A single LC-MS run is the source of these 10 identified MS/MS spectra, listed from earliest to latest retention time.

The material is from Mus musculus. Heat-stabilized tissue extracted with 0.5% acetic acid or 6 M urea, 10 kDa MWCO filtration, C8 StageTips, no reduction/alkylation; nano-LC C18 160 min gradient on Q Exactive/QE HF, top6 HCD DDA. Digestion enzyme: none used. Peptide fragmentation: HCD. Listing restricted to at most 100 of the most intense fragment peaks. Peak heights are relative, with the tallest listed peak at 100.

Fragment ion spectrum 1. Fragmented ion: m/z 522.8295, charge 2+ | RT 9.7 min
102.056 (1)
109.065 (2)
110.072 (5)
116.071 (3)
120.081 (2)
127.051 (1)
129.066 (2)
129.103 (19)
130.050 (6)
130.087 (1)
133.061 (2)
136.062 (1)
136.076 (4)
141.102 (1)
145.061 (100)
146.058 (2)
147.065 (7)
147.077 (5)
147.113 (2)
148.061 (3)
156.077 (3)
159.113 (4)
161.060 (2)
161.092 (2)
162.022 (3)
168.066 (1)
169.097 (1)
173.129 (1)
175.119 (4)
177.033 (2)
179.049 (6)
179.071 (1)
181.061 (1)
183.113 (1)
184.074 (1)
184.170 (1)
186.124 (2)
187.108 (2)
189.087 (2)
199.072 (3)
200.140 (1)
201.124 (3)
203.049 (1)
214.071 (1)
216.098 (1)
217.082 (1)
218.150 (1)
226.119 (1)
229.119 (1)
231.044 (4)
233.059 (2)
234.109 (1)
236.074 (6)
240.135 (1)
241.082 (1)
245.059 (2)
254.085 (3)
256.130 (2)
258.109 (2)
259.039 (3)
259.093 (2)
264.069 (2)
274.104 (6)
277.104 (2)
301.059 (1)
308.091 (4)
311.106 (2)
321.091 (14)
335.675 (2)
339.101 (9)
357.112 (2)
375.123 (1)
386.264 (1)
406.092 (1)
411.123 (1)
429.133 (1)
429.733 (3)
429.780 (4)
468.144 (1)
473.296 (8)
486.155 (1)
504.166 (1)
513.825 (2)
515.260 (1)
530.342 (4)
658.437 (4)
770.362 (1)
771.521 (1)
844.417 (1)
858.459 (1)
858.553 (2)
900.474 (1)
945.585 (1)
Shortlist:
#1 VSSLKNKLR (very likely, 90%)
Marked peaks: a2 159.11, b2-H2O 169.10, y1 175.12, b2 187.11, b3-H2O 256.13, y6^2 386.26, y7^2 429.78, y8^2 473.30, p-H2O^2 513.83, y4 530.34, y5 658.44, y6 771.52, y7 858.55, y8 945.59

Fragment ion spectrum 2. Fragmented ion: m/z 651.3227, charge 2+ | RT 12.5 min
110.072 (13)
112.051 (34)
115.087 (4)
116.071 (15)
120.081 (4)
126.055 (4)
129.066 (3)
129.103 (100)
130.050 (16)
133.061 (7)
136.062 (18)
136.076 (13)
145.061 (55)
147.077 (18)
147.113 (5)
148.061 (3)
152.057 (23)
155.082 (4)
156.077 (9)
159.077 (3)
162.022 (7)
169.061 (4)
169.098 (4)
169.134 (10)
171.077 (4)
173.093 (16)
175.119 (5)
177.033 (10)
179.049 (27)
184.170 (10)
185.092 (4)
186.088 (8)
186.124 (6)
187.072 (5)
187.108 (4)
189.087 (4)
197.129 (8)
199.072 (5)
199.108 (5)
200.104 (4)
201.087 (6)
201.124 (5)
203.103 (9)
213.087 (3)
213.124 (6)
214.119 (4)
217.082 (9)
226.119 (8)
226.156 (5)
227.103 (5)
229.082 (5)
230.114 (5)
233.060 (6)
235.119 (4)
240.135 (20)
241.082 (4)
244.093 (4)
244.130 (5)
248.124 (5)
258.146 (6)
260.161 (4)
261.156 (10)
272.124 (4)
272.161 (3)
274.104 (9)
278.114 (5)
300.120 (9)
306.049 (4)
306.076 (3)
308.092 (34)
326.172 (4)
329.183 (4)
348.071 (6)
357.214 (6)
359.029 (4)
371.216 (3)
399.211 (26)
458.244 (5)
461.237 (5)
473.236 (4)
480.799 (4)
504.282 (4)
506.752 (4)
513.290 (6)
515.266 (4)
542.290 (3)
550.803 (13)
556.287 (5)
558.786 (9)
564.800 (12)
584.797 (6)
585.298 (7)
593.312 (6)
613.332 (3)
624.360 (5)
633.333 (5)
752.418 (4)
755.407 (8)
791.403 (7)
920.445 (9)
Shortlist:
#1 (+42.01)-ADAEKNAVAEKN (very likely, 90%)
Marked peaks: y1 133.06, a2 201.09, b2 229.08, y2-NH3 244.13, y2 261.16, a3 272.12, b3 300.12, y4 461.24, y5-H2O 542.29, b11^2 585.30, y6-H2O 613.33

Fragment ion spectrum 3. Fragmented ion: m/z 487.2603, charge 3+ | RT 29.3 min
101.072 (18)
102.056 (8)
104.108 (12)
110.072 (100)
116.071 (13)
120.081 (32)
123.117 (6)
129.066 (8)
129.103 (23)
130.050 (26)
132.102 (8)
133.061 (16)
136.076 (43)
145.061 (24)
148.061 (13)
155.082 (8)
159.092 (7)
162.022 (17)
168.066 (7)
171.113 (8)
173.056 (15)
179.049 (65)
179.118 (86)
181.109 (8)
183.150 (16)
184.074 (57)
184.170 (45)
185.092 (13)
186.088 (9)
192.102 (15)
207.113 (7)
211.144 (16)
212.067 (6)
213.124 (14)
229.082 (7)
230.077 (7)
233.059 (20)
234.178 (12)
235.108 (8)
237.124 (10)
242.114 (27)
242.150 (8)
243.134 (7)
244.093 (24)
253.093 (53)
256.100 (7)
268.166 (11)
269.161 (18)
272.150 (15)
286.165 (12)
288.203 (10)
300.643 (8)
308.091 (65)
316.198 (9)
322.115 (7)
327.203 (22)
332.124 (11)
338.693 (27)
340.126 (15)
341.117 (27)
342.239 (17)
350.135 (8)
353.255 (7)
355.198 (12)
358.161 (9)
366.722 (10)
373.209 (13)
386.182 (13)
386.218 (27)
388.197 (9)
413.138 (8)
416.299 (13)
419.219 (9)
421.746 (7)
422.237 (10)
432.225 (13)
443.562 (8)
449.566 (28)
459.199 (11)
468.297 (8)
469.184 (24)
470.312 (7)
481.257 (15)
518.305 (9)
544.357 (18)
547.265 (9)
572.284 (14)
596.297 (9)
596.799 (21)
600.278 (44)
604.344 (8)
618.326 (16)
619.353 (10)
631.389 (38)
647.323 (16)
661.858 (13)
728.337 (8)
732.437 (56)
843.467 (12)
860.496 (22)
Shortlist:
#1 HDSFIQTSQKRI (near certain, 99%)
Marked peaks: Q immonium 101.07, H immonium 110.07, F immonium 120.08, y1 132.10, b2 253.09, y2 288.20, b5^2 300.64, y5^2 316.20, b3-H2O 322.12, DSF-H2O internal 332.12, b3 340.13, DSF internal 350.14, y6^2 366.72, y3 416.30, y7-H2O^2 421.75, y7-NH3^2 422.24, b4-H2O 469.18, p-H2O^3 481.26, y4 544.36, a5 572.28, b5 600.28, y10^2 604.34, y5 631.39, y11^2 661.86, b6 728.34, y6 732.44, y7-NH3 843.47, y7 860.50

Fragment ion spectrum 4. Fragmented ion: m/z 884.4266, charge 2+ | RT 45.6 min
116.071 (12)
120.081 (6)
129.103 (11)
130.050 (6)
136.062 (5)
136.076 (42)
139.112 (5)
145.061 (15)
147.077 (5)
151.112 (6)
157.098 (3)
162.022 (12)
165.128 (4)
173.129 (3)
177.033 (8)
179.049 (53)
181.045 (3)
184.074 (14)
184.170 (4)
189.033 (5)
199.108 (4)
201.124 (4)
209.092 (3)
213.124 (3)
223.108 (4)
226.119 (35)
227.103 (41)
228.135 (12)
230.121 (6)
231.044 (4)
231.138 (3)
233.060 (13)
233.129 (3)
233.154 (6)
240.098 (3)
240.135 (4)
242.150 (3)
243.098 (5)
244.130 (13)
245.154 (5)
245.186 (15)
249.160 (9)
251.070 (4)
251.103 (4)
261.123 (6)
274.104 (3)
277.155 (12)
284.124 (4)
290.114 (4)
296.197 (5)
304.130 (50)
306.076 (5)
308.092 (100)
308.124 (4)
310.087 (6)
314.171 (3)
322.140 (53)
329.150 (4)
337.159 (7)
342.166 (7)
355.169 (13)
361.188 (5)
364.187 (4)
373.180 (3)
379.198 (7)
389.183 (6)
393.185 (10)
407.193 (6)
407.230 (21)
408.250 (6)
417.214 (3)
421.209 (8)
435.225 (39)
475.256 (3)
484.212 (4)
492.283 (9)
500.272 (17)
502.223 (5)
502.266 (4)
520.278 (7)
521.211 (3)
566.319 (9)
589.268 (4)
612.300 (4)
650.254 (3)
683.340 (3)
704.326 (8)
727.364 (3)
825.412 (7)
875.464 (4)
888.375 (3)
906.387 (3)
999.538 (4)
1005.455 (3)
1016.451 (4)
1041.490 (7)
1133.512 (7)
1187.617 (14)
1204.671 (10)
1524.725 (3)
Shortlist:
#1 VGSYIYDKDPEGTVQP (near certain, 99%)
Marked peaks: y1 116.07, a2 129.10, Y immonium 136.08, b2 157.10, b3-H2O 226.12, y2-NH3 227.10, b3 244.13, PEG internal 284.12, GSY-H2O internal 290.11, GSY internal 308.12, SYI internal 364.19, a4 379.20, b4-H2O 389.18, b4 407.19, GSYI internal 421.21, a5 492.28, b5-H2O 502.27, b5 520.28, y6-H2O 612.30, b6 683.34, b13-H2O^2 704.33, y7 727.36, b9 1041.49, b14 1524.73

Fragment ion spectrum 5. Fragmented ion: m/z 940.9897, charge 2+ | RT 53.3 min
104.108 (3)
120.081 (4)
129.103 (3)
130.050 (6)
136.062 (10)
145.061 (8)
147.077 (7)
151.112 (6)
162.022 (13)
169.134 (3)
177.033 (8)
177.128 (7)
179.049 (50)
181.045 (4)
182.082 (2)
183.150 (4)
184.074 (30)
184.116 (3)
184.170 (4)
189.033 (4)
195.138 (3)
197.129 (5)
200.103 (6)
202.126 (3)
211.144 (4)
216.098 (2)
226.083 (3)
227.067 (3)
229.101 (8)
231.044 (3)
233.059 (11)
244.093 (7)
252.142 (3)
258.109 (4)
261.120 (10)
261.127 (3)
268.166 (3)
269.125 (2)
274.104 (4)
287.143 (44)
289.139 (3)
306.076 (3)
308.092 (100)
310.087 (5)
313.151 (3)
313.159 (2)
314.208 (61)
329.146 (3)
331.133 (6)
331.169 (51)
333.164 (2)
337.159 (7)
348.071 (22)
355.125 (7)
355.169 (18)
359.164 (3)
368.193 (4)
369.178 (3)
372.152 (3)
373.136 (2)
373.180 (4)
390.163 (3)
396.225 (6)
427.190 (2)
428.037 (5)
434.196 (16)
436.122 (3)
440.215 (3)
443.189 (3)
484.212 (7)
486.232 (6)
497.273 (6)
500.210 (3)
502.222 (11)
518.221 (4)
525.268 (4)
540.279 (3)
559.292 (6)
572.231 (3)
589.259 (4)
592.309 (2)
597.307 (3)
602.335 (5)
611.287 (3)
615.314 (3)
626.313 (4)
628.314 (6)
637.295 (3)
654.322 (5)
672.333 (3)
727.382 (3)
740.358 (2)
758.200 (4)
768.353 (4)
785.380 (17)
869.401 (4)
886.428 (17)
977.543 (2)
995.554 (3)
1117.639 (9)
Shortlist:
#1 QASVATNPIITPVAQENQ (near certain, 98%)
Marked peaks: y1-NH3 130.05, y1 147.08, b2 200.10, y2-NH3 244.09, y2 261.12, b3-H2O 269.13, b4-H2O 368.19, b4-NH3 369.18, y3-H2O 372.15, y3-NH3 373.14, y3 390.16, b5-NH3 440.22, y4-H2O 500.21, y4 518.22, b6-H2O 540.28, y5-NH3 572.23, y5 589.26, b7-H2O 654.32, b7 672.33, y7-NH3 768.35, y7 785.38, y8-NH3 869.40, y8 886.43, b10-H2O 977.54, b10 995.55

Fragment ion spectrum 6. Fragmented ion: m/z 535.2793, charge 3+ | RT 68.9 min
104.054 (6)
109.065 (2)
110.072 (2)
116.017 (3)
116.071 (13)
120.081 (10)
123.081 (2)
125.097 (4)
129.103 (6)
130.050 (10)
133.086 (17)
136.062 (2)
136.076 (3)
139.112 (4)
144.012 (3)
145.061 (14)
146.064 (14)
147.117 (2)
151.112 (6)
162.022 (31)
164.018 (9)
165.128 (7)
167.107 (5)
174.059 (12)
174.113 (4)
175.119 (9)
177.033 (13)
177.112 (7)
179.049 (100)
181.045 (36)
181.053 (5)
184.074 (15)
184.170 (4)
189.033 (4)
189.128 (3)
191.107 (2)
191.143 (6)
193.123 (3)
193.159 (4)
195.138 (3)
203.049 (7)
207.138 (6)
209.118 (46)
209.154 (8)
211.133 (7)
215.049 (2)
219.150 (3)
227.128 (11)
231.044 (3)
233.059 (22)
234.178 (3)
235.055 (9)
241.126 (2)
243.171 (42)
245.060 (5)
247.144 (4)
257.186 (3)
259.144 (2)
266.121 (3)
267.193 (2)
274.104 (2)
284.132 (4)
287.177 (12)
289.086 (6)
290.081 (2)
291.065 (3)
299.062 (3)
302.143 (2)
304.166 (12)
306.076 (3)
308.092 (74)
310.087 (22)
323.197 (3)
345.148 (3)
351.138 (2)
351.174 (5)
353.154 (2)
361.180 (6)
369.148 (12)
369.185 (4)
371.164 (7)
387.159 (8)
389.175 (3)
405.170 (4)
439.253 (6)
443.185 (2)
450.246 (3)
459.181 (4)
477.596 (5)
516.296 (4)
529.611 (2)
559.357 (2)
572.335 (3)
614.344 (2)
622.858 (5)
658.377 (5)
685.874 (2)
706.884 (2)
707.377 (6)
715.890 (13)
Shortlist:
#1 (+42.01)-MDATLTAREIRER (very likely, 90%)
Marked peaks: M immonium 104.05, a1 146.06, b1 174.06, y1 175.12, y4^2 287.18, b2 289.09, y11^3 439.25, y12^3 477.60, y9^2 572.34, y10-NH3^2 614.34, y10^2 622.86, y11^2 658.38, y12-H2O^2 706.88, y12-NH3^2 707.38, y12^2 715.89

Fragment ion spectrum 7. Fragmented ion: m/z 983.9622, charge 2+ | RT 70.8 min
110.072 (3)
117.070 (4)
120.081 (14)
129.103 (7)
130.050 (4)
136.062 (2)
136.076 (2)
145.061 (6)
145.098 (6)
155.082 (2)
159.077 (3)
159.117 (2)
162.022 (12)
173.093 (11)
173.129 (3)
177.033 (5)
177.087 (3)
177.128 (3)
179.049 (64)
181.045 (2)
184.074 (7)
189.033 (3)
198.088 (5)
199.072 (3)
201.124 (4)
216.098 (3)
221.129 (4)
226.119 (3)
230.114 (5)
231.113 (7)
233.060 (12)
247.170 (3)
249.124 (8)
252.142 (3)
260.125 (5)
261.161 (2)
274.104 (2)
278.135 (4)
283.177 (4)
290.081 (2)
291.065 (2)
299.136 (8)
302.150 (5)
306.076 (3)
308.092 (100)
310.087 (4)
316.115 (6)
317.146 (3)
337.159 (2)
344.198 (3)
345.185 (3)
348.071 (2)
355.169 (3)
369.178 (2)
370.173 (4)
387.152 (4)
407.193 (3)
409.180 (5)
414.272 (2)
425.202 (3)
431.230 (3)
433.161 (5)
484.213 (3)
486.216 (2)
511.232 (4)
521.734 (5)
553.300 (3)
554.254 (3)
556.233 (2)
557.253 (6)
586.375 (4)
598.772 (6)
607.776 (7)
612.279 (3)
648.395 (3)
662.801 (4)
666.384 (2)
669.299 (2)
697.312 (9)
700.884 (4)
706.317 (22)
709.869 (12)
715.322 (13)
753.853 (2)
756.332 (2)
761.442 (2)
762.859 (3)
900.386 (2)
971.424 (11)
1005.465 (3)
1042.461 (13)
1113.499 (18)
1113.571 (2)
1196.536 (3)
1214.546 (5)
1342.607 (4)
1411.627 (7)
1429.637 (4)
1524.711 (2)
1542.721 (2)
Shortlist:
#1 (-17.03)-QYVHTGSSGAAATQSLFTAS (near certain, 99%)
Marked peaks: H immonium 110.07, F immonium 120.08, Y immonium 136.08, y2-H2O 159.08, y2 177.09, SGA-H2O internal 198.09, SGA internal 216.10, y3-H2O 260.13, y3 278.14, TQS-H2O internal 299.14, TQS internal 317.15, y4-H2O 407.19, y4 425.20, b10^2 486.22, b4 511.23, b11^2 521.73, b12^2 557.25, b13-H2O^2 598.77, b13^2 607.78, b5 612.28, b14-H2O^2 662.80, b6 669.30, b15-H2O^2 706.32, b15^2 715.32, b7 756.33, b16-H2O^2 762.86, b9 900.39, b10 971.42, b11 1042.46, b12 1113.50, b13-H2O 1196.54, b13 1214.55, b14 1342.61, b15-H2O 1411.63, b15 1429.64, b16-H2O 1524.71, b16 1542.72

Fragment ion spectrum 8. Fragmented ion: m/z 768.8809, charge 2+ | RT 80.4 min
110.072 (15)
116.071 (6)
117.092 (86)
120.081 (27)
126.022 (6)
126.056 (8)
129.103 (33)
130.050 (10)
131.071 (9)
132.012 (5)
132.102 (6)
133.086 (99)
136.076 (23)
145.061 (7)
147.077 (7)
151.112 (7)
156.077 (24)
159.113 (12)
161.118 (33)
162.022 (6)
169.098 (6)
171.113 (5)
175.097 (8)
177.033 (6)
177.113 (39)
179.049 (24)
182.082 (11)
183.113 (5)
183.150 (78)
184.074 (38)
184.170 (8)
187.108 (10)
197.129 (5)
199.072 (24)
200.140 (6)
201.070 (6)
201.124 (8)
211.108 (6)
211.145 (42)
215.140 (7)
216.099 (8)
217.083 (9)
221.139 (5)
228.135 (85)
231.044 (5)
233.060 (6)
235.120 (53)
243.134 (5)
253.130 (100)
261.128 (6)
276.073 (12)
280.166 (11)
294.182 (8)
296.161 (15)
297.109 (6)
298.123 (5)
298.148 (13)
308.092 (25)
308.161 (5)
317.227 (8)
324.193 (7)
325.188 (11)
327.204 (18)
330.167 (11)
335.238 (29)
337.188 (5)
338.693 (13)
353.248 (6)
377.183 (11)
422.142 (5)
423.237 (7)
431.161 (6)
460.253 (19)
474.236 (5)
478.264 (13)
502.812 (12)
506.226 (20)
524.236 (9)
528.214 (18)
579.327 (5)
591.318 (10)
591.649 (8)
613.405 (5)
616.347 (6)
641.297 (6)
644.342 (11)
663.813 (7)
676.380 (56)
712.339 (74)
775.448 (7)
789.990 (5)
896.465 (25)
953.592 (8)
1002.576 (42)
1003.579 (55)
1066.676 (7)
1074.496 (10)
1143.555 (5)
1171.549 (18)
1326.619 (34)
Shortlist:
#1 LPPCTEPTFQGLPH (near certain, 99%)
Marked peaks: H immonium 110.07, F immonium 120.08, y1 156.08, a2 183.15, b2 211.15, y2-H2O 235.12, y2 253.13, PPC internal 298.12, TFQ internal 377.18, y4 423.24, PCTE internal 431.16, PTFQ internal 474.24, PPCTE internal 528.21, b6 641.30, PTFQGL internal 644.34, y12^2 663.81, y13^2 712.34, y8 896.47, a11 1143.56, b11 1171.55, y12 1326.62

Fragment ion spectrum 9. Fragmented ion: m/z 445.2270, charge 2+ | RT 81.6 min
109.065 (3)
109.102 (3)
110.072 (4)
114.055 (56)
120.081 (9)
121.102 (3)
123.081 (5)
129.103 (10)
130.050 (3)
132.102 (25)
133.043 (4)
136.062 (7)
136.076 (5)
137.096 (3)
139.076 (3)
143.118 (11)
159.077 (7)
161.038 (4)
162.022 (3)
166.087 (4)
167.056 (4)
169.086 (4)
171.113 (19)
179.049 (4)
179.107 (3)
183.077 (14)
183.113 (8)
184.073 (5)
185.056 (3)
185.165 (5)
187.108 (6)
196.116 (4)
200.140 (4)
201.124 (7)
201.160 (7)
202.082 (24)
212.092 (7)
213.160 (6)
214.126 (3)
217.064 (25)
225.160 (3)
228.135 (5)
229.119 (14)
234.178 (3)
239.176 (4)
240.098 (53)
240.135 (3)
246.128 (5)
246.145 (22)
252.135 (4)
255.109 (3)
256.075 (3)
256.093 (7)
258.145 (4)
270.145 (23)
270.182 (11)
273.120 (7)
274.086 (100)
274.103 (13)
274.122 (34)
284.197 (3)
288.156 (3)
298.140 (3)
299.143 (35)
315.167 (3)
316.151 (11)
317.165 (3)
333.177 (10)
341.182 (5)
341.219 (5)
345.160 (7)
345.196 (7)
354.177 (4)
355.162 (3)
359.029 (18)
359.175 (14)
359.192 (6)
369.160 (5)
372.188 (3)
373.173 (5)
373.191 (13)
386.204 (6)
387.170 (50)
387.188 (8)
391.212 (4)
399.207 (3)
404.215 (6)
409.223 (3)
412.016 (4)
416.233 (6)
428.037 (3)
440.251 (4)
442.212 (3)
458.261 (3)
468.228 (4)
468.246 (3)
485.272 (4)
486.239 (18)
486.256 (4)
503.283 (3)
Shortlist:
#1 (+42.01)-ACGLVASNL (near certain, 99%)
Marked peaks: b1 114.06, y1 132.10, b2 217.06, y2-H2O 228.14, y2-NH3 229.12, VAS-H2O internal 240.14, y2 246.15, ASN-H2O internal 255.11, b3-H2O 256.08, VAS internal 258.15, GLV internal 270.18, ASN internal 273.12, b3 274.09, CGL internal 274.12, LVA internal 284.20, y3-H2O 315.17, y3-NH3 316.15, y3 333.18, GLVA internal 341.22, a4 359.18, b4-H2O 369.16, VASN internal 372.19, CGLV internal 373.19, y4-H2O 386.20, b4 387.17, y4-NH3 387.19, y4 404.22, b5-H2O 468.23, y5-H2O 485.27, b5 486.24, y5-NH3 486.26, y5 503.28

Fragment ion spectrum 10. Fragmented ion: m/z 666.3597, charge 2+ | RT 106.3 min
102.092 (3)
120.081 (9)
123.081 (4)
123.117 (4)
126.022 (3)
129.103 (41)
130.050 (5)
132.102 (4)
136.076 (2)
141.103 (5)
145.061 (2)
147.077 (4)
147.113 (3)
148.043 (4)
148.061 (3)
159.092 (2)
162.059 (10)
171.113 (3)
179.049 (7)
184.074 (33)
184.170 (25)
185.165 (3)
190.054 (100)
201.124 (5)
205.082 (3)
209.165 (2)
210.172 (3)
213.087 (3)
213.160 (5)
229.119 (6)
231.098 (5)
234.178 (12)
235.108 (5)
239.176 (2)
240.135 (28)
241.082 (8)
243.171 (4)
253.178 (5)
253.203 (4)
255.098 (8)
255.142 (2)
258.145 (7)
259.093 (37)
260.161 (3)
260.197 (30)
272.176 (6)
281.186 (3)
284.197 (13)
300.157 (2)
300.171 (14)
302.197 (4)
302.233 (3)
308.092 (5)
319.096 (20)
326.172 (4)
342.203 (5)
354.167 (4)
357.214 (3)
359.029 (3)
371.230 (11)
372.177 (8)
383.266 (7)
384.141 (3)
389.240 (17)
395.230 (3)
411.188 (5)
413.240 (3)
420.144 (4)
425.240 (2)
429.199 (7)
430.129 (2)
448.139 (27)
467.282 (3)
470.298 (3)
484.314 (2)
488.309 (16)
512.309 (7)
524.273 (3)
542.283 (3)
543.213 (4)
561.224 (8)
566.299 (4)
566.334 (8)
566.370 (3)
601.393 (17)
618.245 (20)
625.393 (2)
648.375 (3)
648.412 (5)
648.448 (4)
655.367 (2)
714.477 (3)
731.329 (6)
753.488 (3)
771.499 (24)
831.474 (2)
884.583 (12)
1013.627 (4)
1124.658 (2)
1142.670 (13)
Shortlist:
#1 (+42.01)-M(+15.99)EEIGILVEKI (near certain, 99%)
Marked peaks: y1 132.10, a1 162.06, IG internal 171.11, LV-CO internal 185.17, b1 190.05, VE-CO internal 201.12, LV internal 213.16, VE internal 229.12, EE-CO internal 231.10, EK-H2O internal 240.14, EE-H2O internal 241.08, y2-NH3 243.17, b2-CH4SO 255.10, EK internal 258.15, EE internal 259.09, y2 260.20, IGI internal 284.20, EIG internal 300.16, b2 319.10, LVE internal 342.20, EEI-H2O internal 354.17, VEK internal 357.21, y3-H2O 371.23, EEI internal 372.18, GILV internal 383.27, b3-CH4SO 384.14, y3 389.24, EIGI internal 413.24, a3 420.14, EEIG internal 429.20, b3-H2O 430.13, b3 448.14, y4-H2O 470.30, y4 488.31, b4-H2O 543.21, b4 561.22, y5 601.39, b5 618.25, y6 714.48, b6 731.33, y7-H2O 753.49, y7 771.50, y8 884.58, y9 1013.63, y10-H2O 1124.66, y10 1142.67